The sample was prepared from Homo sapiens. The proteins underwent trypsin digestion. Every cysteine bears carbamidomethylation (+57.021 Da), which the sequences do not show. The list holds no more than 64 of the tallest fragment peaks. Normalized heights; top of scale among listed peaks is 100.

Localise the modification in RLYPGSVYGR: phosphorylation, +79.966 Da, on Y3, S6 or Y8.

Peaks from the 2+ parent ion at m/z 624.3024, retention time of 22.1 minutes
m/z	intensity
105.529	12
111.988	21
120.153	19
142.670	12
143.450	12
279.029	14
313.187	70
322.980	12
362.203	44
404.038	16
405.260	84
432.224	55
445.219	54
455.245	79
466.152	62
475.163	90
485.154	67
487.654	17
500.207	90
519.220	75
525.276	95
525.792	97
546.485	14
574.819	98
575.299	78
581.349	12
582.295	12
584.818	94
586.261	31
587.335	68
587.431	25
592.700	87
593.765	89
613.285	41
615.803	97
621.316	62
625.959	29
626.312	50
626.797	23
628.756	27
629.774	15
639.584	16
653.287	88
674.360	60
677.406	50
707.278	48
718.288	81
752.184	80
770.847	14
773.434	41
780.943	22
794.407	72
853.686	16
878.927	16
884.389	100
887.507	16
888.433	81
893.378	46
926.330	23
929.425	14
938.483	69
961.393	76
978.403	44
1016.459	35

y3 at 475.163, b6 at 674.360 and b7 at 773.434 will fit Y8 but will not fit S6. Checked against y3 at 475.163, b5 at 587.335 and y6 at 718.288: Y8 fits, no fit for Y3. It sits on Y8: RLYPGSVY[Phospho]GR.

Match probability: 95%
Peak assignments:
* 405.260 = a3
* 475.163 = y3
* 587.335 = b5
* 674.360 = b6
* 718.288 = y6
* 773.434 = b7
* 978.403 = y8
* 1016.459 = b8